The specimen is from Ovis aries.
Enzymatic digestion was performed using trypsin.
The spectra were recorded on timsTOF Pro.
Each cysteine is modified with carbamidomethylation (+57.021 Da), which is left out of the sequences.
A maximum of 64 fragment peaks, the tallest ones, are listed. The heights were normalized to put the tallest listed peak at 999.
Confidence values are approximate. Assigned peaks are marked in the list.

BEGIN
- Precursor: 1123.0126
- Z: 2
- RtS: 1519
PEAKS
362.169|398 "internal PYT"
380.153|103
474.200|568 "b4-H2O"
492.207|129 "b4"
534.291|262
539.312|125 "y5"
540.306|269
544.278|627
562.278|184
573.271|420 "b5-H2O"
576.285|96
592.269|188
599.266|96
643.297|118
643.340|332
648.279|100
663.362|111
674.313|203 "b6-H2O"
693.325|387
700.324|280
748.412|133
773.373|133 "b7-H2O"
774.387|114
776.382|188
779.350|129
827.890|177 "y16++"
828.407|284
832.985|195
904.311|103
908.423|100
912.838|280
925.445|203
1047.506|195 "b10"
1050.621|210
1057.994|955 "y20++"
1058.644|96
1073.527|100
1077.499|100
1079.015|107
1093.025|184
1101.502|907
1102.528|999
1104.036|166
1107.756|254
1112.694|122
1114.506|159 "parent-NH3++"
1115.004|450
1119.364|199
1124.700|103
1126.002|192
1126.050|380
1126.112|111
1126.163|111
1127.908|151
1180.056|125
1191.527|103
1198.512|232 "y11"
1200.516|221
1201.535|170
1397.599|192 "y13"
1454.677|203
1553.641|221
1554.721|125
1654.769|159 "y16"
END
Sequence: [Carbamyl]-SPYTVTVGQACNPGACHAVGR 0.40
Neutral mass: 2244.011 Da